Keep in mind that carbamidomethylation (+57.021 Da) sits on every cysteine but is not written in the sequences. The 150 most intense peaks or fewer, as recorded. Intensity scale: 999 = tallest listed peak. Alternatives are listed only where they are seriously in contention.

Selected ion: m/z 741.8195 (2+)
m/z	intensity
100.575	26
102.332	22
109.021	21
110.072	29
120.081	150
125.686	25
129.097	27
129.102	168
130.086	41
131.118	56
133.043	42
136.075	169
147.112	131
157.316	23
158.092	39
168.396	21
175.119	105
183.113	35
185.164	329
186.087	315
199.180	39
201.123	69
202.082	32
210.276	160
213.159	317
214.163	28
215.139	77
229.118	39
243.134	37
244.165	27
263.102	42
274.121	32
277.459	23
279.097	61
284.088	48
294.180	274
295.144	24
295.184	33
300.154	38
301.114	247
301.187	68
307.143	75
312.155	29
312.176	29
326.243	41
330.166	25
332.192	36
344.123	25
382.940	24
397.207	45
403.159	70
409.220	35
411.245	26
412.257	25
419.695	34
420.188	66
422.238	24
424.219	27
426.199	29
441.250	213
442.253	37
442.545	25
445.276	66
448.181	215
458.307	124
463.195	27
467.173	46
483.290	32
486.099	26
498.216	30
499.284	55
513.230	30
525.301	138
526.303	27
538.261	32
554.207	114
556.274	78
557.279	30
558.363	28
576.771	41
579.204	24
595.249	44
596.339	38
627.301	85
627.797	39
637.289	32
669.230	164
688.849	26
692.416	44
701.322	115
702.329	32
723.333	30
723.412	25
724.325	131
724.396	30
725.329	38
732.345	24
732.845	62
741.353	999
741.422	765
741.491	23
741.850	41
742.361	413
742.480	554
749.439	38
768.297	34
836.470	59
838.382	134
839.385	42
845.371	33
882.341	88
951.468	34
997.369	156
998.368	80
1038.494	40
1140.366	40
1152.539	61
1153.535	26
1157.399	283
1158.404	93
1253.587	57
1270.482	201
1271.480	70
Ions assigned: a2 = 185.164 | b2 = 213.159 | y9 = 1157.399 | y10 = 1270.482 | y1-H2O = 129.102 | y5 = 669.230 | y8 = 997.369 | y1 = 147.112 | y4 = 554.207 | y9 iso1 = 1158.404 | y7 = 882.341 | y8 iso1 = 998.368 | y2 = 307.143 | y10 iso1 = 1271.480 | y3 = 467.173 | immonium C(cam) = 133.043 | b3 = 326.243 | y1-NH3 = 130.086 | y9-NH3 = 1140.366 | y6 = 768.297 | b2 iso1 = 214.163 | y9++ = 579.204
Ranking:
1) VLLCDNVDSCCK: 90%
Calculated monoisotopic mass: 1481.6313 Da; Mass error: -4.6 ppm; Explained intensity: 23%; Bond coverage: 10 of 11; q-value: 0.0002; Protein: D-3-phosphoglycerate dehydrogenase (LOC116306782, A0A6P8IZV0); Protein positions: 11-22; Residues the ladder does not order: V1-L2

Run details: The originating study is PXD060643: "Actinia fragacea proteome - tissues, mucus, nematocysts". Organism of origin: Actinia fragacea. Experimental condition: material: nematocysts; extract: SDT buffer protein extract, trypsin digest. Digestion: trypsin. The instrument was Q Exactive HF.